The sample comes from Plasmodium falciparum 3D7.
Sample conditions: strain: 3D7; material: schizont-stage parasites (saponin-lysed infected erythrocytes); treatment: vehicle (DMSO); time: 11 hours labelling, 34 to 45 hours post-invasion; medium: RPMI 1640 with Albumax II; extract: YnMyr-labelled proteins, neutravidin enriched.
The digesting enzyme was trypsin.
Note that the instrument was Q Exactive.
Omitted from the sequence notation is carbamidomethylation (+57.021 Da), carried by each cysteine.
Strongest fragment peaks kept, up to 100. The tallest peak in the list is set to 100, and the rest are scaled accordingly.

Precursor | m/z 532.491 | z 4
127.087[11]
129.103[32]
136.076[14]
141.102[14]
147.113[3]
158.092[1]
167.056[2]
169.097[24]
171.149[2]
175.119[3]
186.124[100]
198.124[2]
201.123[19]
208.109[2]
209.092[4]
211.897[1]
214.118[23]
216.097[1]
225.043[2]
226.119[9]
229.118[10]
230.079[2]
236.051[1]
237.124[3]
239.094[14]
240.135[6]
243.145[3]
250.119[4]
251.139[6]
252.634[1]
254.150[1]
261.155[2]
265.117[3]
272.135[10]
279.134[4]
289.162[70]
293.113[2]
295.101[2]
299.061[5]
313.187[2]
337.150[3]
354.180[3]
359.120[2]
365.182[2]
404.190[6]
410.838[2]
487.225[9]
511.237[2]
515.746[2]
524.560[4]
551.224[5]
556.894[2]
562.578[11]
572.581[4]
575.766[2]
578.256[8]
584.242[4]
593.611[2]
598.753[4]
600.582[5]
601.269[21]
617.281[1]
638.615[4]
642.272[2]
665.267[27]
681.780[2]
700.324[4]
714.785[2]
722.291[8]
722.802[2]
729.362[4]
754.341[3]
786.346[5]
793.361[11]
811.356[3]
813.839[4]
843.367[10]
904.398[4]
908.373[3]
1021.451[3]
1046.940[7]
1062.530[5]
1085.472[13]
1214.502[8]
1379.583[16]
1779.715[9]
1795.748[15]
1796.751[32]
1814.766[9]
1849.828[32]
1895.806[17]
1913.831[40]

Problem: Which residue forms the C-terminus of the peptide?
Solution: Arginine, written R.

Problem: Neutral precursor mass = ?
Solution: That works out to 2125.935 Da: (m/z − 1.00728) × 4.

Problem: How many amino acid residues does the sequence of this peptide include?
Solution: Residue count: 17.

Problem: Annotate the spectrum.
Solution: y1 +R (175.119), y2 +N (289.162), y3 +D (404.190), y4 +M[Oxidation] (551.224), y5 +N (665.267), y6 +K (793.361), y8 +YE (1085.472), y9 +E (1214.502), y11 2+ +ND (722.291), y12 2+ +K (786.346), y12 3+ (524.560), y13 2+ +N (843.367), y13 3+ (562.578), y14 +E (1814.766), y15 +V (1913.831), y15 3+ (638.615), b2 +NV (214.118), b3 +V (313.187), y1-NH3 (158.092), y2-NH3 (272.135), y4-CH4SO (487.225), y5-CH4SO (601.269), y6-CH4SO (729.362), y7-H2O (904.398), y9-H2O 2+ (598.753), y11-CH4SO (1379.583), y12-CH4SO 2+ (754.341), y14-H2O (1796.751), y15-CH4SO (1849.828), y15-H2O (1895.806), a2 (186.124), int VE-CO (201.123), int VE (229.118), int ND (230.079), int NK (243.145), int EY-CO (265.117), int EY (293.113), int NDE (359.120), immonium Y (136.076)

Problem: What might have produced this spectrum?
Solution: NVVENKNDEYEKNM[Oxidation]DNR, 0.99

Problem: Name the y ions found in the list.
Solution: y1, y2, y3, y4, y5, y6, y8, y9, y11, y12, y13, y14 and y15.

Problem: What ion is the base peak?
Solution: The peak at m/z 186.124 comes from a2, that is, the first 2 residues (NV), charge 1+, minus CO.

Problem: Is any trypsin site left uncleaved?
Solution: 2 missed, following K6 and K12.

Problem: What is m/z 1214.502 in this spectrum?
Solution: At m/z 1214.502 the ion is y9, which denotes the last 9 residues (EYEKNMDNR), charge 1+.